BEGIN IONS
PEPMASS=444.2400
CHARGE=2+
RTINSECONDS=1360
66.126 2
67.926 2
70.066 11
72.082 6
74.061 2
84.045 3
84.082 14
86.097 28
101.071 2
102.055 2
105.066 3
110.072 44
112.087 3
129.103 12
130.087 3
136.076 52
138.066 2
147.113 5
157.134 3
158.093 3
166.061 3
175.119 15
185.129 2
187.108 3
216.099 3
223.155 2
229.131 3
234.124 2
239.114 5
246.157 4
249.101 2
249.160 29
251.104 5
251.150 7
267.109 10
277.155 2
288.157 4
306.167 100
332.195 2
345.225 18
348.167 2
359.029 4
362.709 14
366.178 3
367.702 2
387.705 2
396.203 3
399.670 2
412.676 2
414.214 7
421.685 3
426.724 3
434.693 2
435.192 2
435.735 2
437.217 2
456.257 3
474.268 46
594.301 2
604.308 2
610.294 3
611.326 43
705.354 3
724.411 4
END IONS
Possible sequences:
1) YLHEVAR (very likely)
Formula: C40H62N12O11 | Theoretical neutral mass: 886.4661 Da | Precursor error: -0.7 ppm | Matched intensity: 80% | Cleavages seen: 6 of 6 | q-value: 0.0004 | Measured neutral mass: 886.465 Da
Peaks accounted for: 72.08 is immonium V, 84.05 is immonium E-H2O, 86.10 is immonium L/I, 102.06 is immonium E, 110.07 is immonium H, 112.09 is immonium R-NH3, 136.08 is immonium Y, 158.09 is y1-NH3+, 175.12 is y1+, 223.16 is int. LH-CO, 229.13 is y2-NH3+, 239.11 is int. HE-CO, 246.16 is y2+, 249.16 is a2+, 251.15 is int. LH, 267.11 is int. HE, 277.16 is b2+, 306.17 is y5++, 345.23 is y3+, 348.17 is int. HEV-H2O, 362.71 is y6++, 366.18 is int. HEV, 396.20 is b3-H2O+, 414.21 is b3+, 437.22 is int. HEVA, 456.26 is y4-H2O+, 474.27 is y4+, 594.30 is y5-NH3+, 611.33 is y5+, 724.41 is y6+

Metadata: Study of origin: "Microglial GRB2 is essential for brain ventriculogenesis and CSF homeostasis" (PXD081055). Organism(s): Mus musculus. Sample conditions: material: whole brain; genotype: wild type (Grb2 fl/fl control). The protease used was trypsin. Instrument = Q Exactive Plus; fragmentation = HCD.